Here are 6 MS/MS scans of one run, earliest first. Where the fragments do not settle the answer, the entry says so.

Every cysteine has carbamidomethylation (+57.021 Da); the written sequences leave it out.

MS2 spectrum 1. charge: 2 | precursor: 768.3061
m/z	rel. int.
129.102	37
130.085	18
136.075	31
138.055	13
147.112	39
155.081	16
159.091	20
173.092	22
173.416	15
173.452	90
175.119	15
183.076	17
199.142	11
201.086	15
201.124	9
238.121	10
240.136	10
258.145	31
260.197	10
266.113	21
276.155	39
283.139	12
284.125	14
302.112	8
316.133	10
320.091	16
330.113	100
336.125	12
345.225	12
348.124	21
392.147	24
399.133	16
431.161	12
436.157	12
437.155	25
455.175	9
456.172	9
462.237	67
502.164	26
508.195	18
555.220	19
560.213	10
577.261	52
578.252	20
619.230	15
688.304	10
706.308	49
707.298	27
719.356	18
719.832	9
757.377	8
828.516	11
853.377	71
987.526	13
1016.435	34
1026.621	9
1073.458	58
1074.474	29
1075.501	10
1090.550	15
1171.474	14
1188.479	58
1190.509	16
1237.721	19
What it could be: {"EAM(+15.99)N(+0.98)GYFEDWEK": "90%"}
Modified residues: oxidation on M3 and deamidation on N4
Labelled peaks: 129.10: y1-18 | 130.09: y1-17 | 136.08: Imm-Y | 147.11: y1 | 159.09: Imm-W | 173.09: a2 | 183.08: b2-18 | 201.09: b2 | 258.15: y2-18 | 276.16: y2 | 284.13: b3-64 | 302.11: internal DW | 320.09: internal M(+15.99)N(+0.98)G | 330.11: b3-18 | 348.12: b3 | 392.15: internal FED | 456.17: b5-64 | 462.24: y3 | 502.16: b5-18 | 577.26: y4 | 688.30: y5-18 | 706.31: y5 | 853.38: y6 | 1016.44: y7 | 1073.46: y8 | 1171.47: y9-17 | 1188.48: y9

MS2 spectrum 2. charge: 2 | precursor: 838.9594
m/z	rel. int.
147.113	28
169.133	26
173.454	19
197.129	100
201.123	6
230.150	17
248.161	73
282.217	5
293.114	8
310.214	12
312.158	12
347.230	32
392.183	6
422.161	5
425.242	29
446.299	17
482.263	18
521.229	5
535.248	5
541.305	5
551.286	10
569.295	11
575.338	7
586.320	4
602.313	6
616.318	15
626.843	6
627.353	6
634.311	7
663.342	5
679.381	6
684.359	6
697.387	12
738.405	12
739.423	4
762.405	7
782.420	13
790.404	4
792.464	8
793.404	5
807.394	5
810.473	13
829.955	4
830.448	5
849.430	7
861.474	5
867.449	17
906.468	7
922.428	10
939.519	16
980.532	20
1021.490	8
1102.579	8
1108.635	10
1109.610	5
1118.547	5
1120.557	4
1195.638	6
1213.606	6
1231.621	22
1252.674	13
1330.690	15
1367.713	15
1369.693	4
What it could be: {"(+26.02)-IGIDGSKLEYEVVTK": "75%", "none of these": "25%"}
Labelled peaks: 147.11: y1 | 169.13: a2 | 197.13: b2 | 201.12: internal VT | 230.15: y2-18 | 248.16: y2 | 282.22: a3 | 293.11: internal EY | 310.21: b3 | 347.23: y3 | 392.18: internal YEV | 425.24: b4 | 446.30: y4 | 482.26: b5 | 521.23: internal EYEV | 551.29: b6-18 | 569.30: b6 | 575.34: y5 | 616.32: b11^2 | 626.84: y11^2 | 679.38: b7-18 | 684.36: y12^2 | 697.39: b7 | 738.41: y6 | 792.46: b8-18 | 810.47: b8 | 829.96: prec-18^2 | 830.45: prec-17^2 | 849.43: y7-18 | 867.45: y7 | 939.52: b9 | 980.53: y8 | 1102.58: b10 | 1108.64: y9 | 1213.61: b11-18 | 1231.62: b11 | 1252.67: y11 | 1330.69: b12 | 1367.71: y12

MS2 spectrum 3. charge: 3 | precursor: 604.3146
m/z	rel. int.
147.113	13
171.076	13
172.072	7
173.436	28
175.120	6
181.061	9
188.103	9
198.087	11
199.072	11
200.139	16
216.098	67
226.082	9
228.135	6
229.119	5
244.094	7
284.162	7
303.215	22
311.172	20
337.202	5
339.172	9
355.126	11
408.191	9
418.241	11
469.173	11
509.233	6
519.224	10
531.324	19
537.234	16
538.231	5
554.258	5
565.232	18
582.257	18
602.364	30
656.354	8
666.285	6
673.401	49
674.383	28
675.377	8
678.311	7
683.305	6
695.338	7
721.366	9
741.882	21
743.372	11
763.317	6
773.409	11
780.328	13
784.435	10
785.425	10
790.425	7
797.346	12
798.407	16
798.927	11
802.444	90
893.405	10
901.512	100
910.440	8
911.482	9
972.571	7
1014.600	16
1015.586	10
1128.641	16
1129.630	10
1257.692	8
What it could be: {"TNIN(-17.03)GAENIVEAAIDRK": "70%", "none of these": "30%"}
Labelled peaks: 147.11: y1 | 188.10: a2 | 198.09: b2-18 | 199.07: b2-17 | 200.14: internal NI-28 | 216.10: b2 | 226.08: internal N(-17.03)GA | 228.14: internal NI | 229.12: internal VE | 244.09: internal EN | 303.22: y2 | 311.17: b3-18 | 337.20: y6^2 | 355.13: internal N(-17.03)GAE | 408.19: b4-18 | 418.24: y3 | 531.32: y4 | 537.23: b6-17 | 554.26: b6 | 602.36: y5 | 656.35: y12-17^2 | 673.40: y6 | 683.31: b7 | 741.88: y14^2 | 784.44: y7-18 | 785.43: y7-17 | 797.35: b8 | 802.44: y7 | 893.41: b9-17 | 901.51: y8 | 1014.60: y9 | 1128.64: y10 | 1257.69: y11

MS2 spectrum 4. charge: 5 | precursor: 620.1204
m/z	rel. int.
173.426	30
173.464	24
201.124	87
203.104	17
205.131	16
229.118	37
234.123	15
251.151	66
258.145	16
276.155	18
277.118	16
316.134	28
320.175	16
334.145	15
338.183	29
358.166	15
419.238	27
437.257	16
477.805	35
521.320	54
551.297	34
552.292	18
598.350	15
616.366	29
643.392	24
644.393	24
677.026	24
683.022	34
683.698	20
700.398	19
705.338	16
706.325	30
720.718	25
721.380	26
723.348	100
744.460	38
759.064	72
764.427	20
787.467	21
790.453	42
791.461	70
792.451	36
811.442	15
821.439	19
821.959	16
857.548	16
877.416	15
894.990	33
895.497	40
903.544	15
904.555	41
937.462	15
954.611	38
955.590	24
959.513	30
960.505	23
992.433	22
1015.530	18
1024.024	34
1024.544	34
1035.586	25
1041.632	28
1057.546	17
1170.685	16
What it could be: {"LHSVNN(+0.98)GVDLEEFDKDIESPIKLNLEK": "85%", "none of these": "15%"}
Modified residues: deamidation on N6
Labelled peaks: 201.12: internal DL-28 | 229.12: internal DL | 251.15: b2 | 258.15: y2-18 | 276.16: y2 | 277.12: internal EF | 320.18: b3-18 | 338.18: b3 | 419.24: b4-18 | 437.26: b4 | 477.81: y8^2 | 521.32: y9^2 | 551.30: b5 | 598.35: y5-18 | 616.37: y5 | 683.02: y17^3 | 705.34: b7-18 | 706.33: b7-17 | 720.72: y18^3 | 723.35: b7 | 744.46: y6 | 759.06: y19^3 | 857.55: y7 | 894.99: y15^2 | 895.50: y15^2 isotope | 954.61: y8 | 959.51: y16^2 | 1015.53: y17-17^2 | 1024.02: y17^2 | 1041.63: y9 | 1170.69: y10

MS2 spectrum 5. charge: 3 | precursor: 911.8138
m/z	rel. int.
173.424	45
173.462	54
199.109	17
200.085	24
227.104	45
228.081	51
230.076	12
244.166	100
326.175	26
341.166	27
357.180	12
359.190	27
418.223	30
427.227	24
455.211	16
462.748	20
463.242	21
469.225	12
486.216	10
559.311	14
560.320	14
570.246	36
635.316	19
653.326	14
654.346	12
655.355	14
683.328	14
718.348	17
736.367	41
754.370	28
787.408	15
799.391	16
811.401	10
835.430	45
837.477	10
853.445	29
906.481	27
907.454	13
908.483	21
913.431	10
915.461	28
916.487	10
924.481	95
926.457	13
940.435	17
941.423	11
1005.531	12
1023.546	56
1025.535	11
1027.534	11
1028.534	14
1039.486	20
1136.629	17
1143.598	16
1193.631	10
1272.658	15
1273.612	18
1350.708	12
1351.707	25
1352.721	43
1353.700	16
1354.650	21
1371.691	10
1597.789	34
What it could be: {"(+42.01)-IHTSTATVAVLPEVEDIQEVTVDPK": "85%", "none of these": "15%"}
Modified residues: acetylation on the N-terminus
Labelled peaks: 199.11: internal PE-28 | 227.10: internal PE | 244.17: y2 | 359.19: y3 | 418.22: b8-18^2 | 427.23: b8^2 | 455.21: internal PEVE | 462.75: b9^2 | 486.22: internal EDIQ | 559.31: y5 | 635.32: b6-18 | 653.33: b6 | 683.33: internal PEVEDI | 736.37: b7-18 | 754.37: b7 | 787.41: y7 | 799.39: y14^2 | 835.43: b8-18 | 853.45: b8 | 906.48: b9-18 | 915.46: y8 | 924.48: b9 | 1005.53: b10-18 | 1023.55: b10 | 1136.63: b11 | 1143.60: y10 | 1353.70: y12-18 | 1354.65: y12-17 | 1371.69: y12 | 1597.79: y14

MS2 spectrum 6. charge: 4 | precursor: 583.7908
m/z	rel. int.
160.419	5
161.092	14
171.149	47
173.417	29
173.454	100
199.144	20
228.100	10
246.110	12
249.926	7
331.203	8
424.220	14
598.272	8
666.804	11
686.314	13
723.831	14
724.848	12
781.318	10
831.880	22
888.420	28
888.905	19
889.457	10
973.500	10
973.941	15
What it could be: {"VVTSGIITDNPGLLEVFDNYK plus a calcium ion in place of two protons (+37.947 Da), site not determined": "40%", "none of these": "60%"}
Labelled peaks: 171.15: a2 | 199.14: b2 | 228.10: internal TSG-18 | 246.11: internal TSG | 424.22: y3 | 666.80: y11^2 | 686.31: y5 | 723.83: y12^2 | 831.88: y14^2 | 888.42: y15^2

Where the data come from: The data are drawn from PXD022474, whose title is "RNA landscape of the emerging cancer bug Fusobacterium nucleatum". Material from Fusobacterium nucleatum subsp. nucleatum ATCC 23726 was analysed. The sample: strain: ATCC 23726. Protein cleavage by trypsin. Recorded with HCD fragmentation (instrument: Orbitrap Fusion).